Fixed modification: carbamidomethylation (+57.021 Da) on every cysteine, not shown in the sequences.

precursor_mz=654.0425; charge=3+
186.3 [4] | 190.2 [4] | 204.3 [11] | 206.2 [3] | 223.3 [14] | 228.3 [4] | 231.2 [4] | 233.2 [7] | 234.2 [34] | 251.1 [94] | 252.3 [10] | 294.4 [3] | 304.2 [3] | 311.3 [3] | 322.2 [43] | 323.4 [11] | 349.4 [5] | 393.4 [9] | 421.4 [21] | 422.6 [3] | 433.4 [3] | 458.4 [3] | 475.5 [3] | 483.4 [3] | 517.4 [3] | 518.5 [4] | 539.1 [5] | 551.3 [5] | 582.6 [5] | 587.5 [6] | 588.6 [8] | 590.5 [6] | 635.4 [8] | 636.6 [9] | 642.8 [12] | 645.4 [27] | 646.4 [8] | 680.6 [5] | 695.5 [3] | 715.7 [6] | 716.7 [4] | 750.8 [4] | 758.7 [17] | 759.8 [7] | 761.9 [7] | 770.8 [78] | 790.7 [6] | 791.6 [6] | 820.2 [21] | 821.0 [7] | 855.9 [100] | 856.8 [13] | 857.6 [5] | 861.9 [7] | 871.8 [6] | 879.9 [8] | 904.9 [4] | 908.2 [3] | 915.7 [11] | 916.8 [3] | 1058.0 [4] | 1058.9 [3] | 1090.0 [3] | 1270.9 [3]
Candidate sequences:
  LHAVPSQGLWLLGLRDGK [0.99]
Modifications: none | Chemical formula: C90H146N26O23 | Precursor error: +0.1 ppm | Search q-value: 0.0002 | Measured neutral mass: 1959.106 Da
Peak annotations: y2-H2O (186.3) | y2 (204.3) | a2 (223.3) | b2-H2O (233.2) | b2 (251.1) | b3-H2O (304.2) | b3 (322.2) | a4 (393.4) | b4 (421.4) | b4 M+1 (422.6) | y4-NH3 (458.4) | y4 (475.5) | b5 (518.5) | b6-H2O (587.5) | y5 (588.6) | y6 (645.4) | y6 M+1 (646.4) | y7 (758.7) | y7 M+1 (759.8) | y14++ (770.8) | b8 (790.7) | y15++ (820.2) | y16++ (855.9) | y8 (871.8)

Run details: The proteins had been digested by trypsin. Fragment m/z values are accurate only to about 0.5.